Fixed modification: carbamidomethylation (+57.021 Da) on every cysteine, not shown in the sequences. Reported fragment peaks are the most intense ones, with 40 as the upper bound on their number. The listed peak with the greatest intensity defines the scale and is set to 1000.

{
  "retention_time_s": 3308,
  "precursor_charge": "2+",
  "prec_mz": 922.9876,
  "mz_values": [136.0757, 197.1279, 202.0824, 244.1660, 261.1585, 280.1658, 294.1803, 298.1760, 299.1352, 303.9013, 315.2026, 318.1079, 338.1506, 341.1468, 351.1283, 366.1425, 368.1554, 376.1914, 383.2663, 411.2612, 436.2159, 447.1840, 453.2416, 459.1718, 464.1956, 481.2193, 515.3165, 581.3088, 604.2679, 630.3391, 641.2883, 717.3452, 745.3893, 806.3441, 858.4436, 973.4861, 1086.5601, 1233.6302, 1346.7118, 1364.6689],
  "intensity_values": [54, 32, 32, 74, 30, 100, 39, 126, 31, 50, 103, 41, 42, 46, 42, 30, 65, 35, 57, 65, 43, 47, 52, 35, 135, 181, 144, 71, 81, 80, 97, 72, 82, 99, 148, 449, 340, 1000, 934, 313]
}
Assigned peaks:
244.1660 → y2
315.2026 → y3
515.3165 → y5
630.3391 → y6
858.4436 → y8
973.4861 → y9
1086.5601 → y10
1233.6302 → y11
1346.7118 → y12
202.0824 → b2
299.1352 → b3
298.1760 → y3-NH3
411.2612 → y4-NH3
368.1554 → b4-H2O
261.1585 → int IF
459.1718 → int DEVD
Top hit: NSPSIIFIDEVDSIAPK
Conf.: confident, 99%
Modifications: none | Theoretical neutral mass: 1843.9567 Da | Error: +2.1 ppm | Cleavages seen: 11 of 16 | Observed mass: 1843.961 Da

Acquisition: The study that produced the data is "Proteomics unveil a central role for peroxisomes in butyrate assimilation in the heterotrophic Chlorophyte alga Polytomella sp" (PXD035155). The sample was taken from Polytomella sp. SAG 198.80. Conditions of this sample: strain: SAG 198.80; material: cells; medium: HAP medium with acetate (1 gC/L); time: exponential growth phase. The proteins had been digested by trypsin. Measured on Q Exactive HF.